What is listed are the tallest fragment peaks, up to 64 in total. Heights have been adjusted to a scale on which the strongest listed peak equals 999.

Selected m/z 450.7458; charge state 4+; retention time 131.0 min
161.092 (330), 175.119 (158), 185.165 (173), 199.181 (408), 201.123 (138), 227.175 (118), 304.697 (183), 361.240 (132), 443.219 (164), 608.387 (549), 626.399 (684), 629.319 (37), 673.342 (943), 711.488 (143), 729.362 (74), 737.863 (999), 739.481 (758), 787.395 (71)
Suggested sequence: ILVEGQRVEFSVMHR - highly likely, 90%
Chemical formula: C79H130N24O22S | Monoisotopic mass: 1798.9512 Da | Precursor error: +1.6 ppm | Matched intensity: 48% | Bond coverage: 6 of 14 | Protein match: Cold-shock protein (PP_1209, Q88NJ8) | Position in protein: 168-182
Interpreted peaks:
175.12: y1
199.18: a2
227.18: b2
443.22: y3
629.32: y5
673.34: y11^2
737.86: y12^2
787.40: y13^2

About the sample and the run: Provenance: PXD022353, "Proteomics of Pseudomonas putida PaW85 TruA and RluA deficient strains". The sample material stems from Pseudomonas putida KT2440. The study asks how loss of the tRNA pseudouridine synthases TruA or RluA changes the proteome of Pseudomonas putida, in relation to an elevated mutation frequency. Wild-type, truA deletion and rluA deletion strains were grown in three independent cultures each to mid-log phase and compared by label-free whole-cell proteomics. Sample details: strain: PaW85 (KT2440 isogenic); material: whole cells; genotype: rluA deletion; medium: M9 glucose + casamino acids; time: mid-log phase. The sample was digested using trypsin. MS/MS acquired on LTQ Orbitrap XL.